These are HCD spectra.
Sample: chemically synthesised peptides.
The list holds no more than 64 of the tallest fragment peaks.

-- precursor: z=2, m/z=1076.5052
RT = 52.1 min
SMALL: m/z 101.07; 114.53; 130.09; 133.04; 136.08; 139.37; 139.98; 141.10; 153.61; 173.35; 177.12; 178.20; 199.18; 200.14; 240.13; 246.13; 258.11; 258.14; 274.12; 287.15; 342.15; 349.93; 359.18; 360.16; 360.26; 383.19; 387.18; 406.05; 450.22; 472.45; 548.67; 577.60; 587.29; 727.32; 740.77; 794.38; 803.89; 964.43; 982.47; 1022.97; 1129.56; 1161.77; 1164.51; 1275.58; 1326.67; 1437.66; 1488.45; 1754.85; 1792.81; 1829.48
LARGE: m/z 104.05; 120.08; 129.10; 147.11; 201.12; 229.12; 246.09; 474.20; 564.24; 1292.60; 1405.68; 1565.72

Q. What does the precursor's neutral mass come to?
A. Computed: 2150.996 Da. Method: (m/z − 1.00728) × 2.

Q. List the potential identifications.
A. DLMNLC[+57.0215]IYFRVYC[+57.0215]QEK, 0.99

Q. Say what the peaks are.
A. a2 = 201.12 | b2 = 229.12 | y1-H2O = 129.10 | y11 = 1565.72 | y9 = 1292.60 | internal-MN = 246.09 | b4 = 474.20 | y10 = 1405.68 | imm(M) = 104.05 | imm(F) = 120.08 | y4 = 564.24 | y1 = 147.11 | b5 = 587.29 | imm(Y) = 136.08 | y1-NH3 = 130.09 | b3 = 360.16 | imm(C(cam)) = 133.04 | y7 = 982.47 | y2-H2O = 258.14 | internal-LMN = 359.18 | internal-LC[+57.0215] = 274.12 | b3-H2O = 342.15 | y9-NH3 = 1275.58 | y5 = 727.32 | y8 = 1129.56 | y3-NH3 = 387.18 | internal-LC[+57.0215]-CO = 246.13 | imm(Q) = 101.07

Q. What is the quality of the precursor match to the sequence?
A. Calc. m/z 1076.5048, error +0.3 ppm.